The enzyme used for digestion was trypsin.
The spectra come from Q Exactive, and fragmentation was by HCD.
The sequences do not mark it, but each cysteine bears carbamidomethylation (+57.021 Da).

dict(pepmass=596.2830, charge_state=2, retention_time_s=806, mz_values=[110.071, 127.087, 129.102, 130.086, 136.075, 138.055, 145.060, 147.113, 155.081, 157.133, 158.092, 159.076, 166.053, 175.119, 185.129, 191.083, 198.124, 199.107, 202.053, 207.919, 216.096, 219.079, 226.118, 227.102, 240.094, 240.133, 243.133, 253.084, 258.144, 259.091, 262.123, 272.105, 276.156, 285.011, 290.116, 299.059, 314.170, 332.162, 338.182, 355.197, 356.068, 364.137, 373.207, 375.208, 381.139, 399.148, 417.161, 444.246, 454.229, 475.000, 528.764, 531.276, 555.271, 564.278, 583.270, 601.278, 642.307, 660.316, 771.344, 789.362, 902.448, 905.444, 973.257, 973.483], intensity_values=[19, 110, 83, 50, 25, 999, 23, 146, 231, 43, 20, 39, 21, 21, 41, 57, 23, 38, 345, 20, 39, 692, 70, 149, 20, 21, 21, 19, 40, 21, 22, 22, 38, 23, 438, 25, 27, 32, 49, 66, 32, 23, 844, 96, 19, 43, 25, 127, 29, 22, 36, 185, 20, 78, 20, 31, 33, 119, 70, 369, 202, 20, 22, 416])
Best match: AM[Oxidation]AIEESAPEK
Est. probability: 99%
Mass error: +2.1 ppm | Explained intensity: 68% | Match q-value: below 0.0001 | Precursor neutral mass: 1190.551 Da | Residues whose order the peaks leave open: A1-M2
Fragment assignments:
129.102 y1-H2O
130.086 y1-NH3
147.113 y1
155.081 b2-CH4SO
157.133 internal-AI-CO
159.076 internal-SA
185.129 internal-AI
191.083 a2
199.107 internal-PE-CO
219.079 b2
226.118 b3-CH4SO
227.102 internal-PE
243.133 internal-IE
258.144 y2-H2O
259.091 internal-EE
262.123 a3
272.105 b3-H2O
276.156 y2
290.116 b3
314.170 internal-AIE
332.162 internal-M[Oxidation]AI
355.197 y3-H2O
373.207 y3
417.161 internal-EESA
444.246 y4
531.276 y5
564.278 precursor-CH4SO²⁺
642.307 y6-H2O
660.316 y6
771.344 y7-H2O
789.362 y7
902.448 y8
973.483 y9